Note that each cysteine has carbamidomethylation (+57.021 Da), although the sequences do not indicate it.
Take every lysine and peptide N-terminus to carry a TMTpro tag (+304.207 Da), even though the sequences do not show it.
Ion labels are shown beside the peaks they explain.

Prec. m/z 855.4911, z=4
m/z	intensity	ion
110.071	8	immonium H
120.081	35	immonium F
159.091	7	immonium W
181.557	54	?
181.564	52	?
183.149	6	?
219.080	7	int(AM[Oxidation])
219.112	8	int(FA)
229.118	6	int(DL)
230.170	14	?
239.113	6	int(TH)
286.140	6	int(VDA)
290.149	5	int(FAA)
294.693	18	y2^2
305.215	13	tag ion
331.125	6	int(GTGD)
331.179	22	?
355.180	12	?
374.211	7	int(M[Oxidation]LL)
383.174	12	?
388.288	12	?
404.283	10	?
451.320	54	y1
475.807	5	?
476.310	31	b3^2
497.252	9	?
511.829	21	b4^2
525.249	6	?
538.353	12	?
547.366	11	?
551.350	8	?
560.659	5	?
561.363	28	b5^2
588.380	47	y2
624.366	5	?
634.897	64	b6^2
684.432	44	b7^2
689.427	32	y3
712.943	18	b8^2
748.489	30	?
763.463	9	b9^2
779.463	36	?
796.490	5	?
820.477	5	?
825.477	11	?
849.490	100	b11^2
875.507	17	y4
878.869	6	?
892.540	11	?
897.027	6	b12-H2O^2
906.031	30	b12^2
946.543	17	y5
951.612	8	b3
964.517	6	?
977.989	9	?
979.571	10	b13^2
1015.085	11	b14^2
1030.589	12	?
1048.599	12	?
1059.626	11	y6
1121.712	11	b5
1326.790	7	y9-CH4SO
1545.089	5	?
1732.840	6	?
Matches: {"KVDAVFVGTGDLFAAM[Oxidation]LLAWTHK": "99%"}
Formula: C141[13C]21H255N31[15N]6O40S
Mass error: +1.4 ppm
Cleavages seen: 17 of 22
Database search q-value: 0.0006
Protein: Pyridoxal kinase (PDXK, O00764)
Location: 225-247
Organism: Homo sapiens
Observed mass: 3417.935 Da

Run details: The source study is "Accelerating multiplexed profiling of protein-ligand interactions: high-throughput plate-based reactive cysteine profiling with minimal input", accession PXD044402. Sample organism: Homo sapiens. Conditions of this sample: strain: HEK293T; material: cell lysate; extract: DBIA-labelled cysteine peptides, streptavidin enrichment. The peptides result from digestion with trypsin. How were the spectra acquired? On Orbitrap Eclipse, using HCD.